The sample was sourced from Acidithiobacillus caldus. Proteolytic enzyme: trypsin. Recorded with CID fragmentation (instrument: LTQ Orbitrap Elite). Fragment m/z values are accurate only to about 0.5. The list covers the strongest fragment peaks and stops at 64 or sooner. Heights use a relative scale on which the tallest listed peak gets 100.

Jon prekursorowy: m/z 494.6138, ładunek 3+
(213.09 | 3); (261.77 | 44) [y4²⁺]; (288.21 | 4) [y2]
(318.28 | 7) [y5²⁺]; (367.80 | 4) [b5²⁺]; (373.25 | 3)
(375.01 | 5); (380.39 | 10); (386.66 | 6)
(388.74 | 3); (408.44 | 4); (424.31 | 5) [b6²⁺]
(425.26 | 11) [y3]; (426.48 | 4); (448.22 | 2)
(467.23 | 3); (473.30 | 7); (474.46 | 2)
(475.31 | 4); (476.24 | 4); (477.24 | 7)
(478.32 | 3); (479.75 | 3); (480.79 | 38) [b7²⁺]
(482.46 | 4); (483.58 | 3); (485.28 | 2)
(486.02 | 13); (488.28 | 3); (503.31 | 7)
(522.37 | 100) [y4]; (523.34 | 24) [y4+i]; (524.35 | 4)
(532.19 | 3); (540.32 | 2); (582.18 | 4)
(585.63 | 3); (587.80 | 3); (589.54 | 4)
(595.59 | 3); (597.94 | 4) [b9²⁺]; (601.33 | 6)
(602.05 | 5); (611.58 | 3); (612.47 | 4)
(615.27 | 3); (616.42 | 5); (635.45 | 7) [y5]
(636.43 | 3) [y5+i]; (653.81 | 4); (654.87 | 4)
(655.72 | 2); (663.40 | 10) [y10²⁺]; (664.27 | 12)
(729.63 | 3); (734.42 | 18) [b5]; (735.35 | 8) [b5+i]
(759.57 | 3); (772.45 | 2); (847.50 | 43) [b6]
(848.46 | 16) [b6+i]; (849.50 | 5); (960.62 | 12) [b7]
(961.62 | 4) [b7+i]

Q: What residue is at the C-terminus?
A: Arginine (R)

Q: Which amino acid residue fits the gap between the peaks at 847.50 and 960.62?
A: The peaks are 113.12 apart, matching leucine or isoleucine (L/I) with residue mass 113.08.

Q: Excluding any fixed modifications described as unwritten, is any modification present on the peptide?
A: Yes. Mods: carbamylation on the N-terminus.

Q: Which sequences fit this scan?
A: (carb)-LYREEILPHIR
Certainty: 0.85

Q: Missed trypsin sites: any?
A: Cleavage did not occur after R3; the total is 1.

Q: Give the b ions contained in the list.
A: b5, b6, b7 and b9.

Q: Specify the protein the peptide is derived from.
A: Ketol-acid reductoisomerase (NADP(+)) (ilvC, A0A1E7YUT8), residues 88 to 98.

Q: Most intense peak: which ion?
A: m/z 522.37 is assigned as y4, that is, the last 4 residues (PHIR), charge 1+.